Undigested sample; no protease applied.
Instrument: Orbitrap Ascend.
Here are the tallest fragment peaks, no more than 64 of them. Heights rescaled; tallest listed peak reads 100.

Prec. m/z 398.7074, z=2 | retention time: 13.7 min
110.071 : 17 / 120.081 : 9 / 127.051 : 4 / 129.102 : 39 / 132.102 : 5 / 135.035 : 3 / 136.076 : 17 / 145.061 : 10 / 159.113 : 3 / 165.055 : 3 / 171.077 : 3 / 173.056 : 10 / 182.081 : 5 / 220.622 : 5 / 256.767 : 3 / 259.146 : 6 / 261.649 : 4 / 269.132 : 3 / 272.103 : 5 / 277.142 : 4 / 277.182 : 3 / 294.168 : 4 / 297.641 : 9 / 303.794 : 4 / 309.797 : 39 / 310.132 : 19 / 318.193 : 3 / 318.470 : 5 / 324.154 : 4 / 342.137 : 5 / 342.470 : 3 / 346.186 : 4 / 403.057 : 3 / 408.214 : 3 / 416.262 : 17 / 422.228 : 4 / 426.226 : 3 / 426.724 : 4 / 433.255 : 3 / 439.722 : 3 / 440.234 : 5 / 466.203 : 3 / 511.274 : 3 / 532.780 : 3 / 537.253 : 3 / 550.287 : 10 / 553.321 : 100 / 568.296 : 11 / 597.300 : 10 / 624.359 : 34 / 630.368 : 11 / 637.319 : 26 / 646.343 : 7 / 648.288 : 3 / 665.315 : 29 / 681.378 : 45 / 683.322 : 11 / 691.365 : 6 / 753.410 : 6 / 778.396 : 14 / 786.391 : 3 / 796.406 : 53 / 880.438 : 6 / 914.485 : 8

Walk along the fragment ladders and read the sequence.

The precursor's neutral mass is 795.400 Da, given m/z 398.7074 and charge 2+.

With water plus a proton (19.018) as the starting point, the y ladder from the C-terminus reads:
y1 132.102: +113.084 = L/I
y? 416.262: +284.160 = a gap that could be Q + R
y? 553.321: +137.059 = H
y? 624.359: +71.038 = A
y? 681.378: +57.019 = G
Gap between the last y ion and the whole peptide (MH+): 115.03 = D

The b-ion series, read from the N-terminus, with a start of 1.007 (one proton):
b2 173.056: +172.049 = a gap that could be D + G
b? 537.253: +364.197 = an unread stretch
b? 665.315: +128.062 = a gap that could be Q, or A + G
Interval from the last b ion to the full peptide (MH+ less H2O): 113.08 = L/I

b 537.253 plus y 416.262 differs from the neutral mass plus two protons by 156.10 = R

What the steps support is DGAHR[128.062 Da]L; they leave the rest open. Read L as L or I.

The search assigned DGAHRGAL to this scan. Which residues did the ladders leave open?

128.062 Da is GA, whose residues add up to 128.059.
The peptide's calculated mass is 795.399 Da.

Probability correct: 0.99
Assigned peaks: 132.102 [y1], 416.262 [y4], 553.321 [y5], 624.359 [y6], 681.378 [y7], 173.056 [b2], 537.253 [b5], 269.132 [b5 2+], 297.641 [b6 2+], 665.315 [b7], 648.288 [b7-NH3], 324.154 [b7-H2O 2+], 145.061 [a2], 637.319 [a7], 796.406 [parent], 294.168 [int. HR], 422.228 [int. GAHR], 110.071 [H immonium]